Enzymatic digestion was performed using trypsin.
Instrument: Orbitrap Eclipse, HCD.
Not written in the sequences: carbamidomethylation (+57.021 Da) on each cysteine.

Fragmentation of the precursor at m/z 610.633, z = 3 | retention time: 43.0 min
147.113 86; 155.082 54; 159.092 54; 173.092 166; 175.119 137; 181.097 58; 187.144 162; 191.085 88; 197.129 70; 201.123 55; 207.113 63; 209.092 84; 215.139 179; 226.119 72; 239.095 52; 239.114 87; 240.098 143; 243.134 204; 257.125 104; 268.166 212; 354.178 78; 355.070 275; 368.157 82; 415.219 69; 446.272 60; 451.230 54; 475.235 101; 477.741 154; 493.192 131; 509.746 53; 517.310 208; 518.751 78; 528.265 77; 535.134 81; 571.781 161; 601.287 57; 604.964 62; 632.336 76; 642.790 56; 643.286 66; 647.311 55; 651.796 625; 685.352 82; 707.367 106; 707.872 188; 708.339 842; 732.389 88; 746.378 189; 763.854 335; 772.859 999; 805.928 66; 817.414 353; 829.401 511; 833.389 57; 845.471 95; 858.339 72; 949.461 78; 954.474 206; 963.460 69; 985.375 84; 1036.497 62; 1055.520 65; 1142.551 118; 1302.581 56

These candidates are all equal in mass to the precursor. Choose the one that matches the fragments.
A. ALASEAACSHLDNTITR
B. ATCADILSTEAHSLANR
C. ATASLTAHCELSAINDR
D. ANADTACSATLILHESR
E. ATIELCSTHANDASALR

The answer is E, ATIELCSTHANDASALR.

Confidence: 0.99
Peak labels:
mz,ion
175.119,y1
446.272,y4
517.310,y5
632.336,y6
746.378,y7
817.414,y8
954.474,y9
477.741,y9^2
1055.520,y10
528.265,y10^2
1142.551,y11
571.781,y11^2
1302.581,y12
651.796,y12^2
708.339,y13^2
772.859,y14^2
829.401,y15^2
173.092,b2
415.219,b4
642.790,y12-H2O^2
643.286,y12-NH3^2
763.854,y14-H2O^2
155.082,b2-H2O
268.166,b3-H2O
187.144,int. TI-CO
197.129,int. TI-H2O
215.139,int. TI
239.114,int. TH
243.134,int. IE